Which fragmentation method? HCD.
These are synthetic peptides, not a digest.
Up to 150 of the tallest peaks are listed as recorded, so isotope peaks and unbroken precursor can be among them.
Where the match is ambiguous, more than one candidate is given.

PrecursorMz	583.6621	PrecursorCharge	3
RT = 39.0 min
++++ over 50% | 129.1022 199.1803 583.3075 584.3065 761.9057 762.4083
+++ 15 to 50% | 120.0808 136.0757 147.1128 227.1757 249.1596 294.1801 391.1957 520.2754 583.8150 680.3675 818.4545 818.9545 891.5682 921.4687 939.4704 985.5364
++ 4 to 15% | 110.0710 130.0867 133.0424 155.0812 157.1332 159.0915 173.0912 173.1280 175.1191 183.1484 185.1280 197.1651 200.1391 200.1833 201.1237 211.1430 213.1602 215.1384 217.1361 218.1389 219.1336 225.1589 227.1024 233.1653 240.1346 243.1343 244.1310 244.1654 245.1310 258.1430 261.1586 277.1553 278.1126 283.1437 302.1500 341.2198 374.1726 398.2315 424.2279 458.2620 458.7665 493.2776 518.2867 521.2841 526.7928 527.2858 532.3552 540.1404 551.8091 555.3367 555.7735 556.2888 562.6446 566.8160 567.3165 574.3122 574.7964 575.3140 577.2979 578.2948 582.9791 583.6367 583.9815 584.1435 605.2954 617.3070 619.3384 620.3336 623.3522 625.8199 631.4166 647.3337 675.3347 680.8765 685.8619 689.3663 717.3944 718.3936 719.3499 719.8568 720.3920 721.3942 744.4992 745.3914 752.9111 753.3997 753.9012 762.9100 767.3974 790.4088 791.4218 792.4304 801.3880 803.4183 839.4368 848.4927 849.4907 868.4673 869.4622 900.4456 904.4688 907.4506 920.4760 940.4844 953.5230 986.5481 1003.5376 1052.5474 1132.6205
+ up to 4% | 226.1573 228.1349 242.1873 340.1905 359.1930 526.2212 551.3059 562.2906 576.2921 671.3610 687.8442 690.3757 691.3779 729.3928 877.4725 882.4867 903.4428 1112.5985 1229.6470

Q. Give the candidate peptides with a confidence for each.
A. IIYNLFHKTVPEFK, probability 99%

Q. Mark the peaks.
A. 110.0710 immonium H, 120.0808 immonium F, 129.1022 y1-H2O, 130.0867 y1-NH3, 136.0757 immonium Y, 147.1128 y1, 173.1280 int. TV-CO, 199.1803 a2, 200.1391 int. NL-CO, 200.1833 a2 iso1, 201.1237 int. TV, 227.1024 int. PE, 227.1757 b2, 228.1349 int. NL, 233.1653 int. LF-CO, 261.1586 int. LF, 277.1553 y2-NH3, 278.1126 int. YN, 294.1801 y2, 374.1726 int. PEF, 391.1957 int. IYN, 493.2776 y8^2+, 520.2754 y4, 566.8160 y9^2+, 567.3165 y9^2+ iso1, 619.3384 y5, 623.3522 y10^2+, 671.3610 y11-H2O^2+, 680.3675 y11^2+, 720.3920 y6, 721.3942 y6 iso1, 752.9111 y12-H2O^2+, 753.3997 y12-NH3^2+, 753.9012 y12-NH3^2+ iso1, 761.9057 y12^2+, 762.4083 y12^2+ iso1, 762.9100 y12^2+ iso2, 818.4545 y13^2+, 818.9545 y13^2+ iso1, 848.4927 y7, 849.4907 y7 iso1, 985.5364 y8, 986.5481 y8 iso1, 1132.6205 y9

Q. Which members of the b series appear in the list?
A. b2.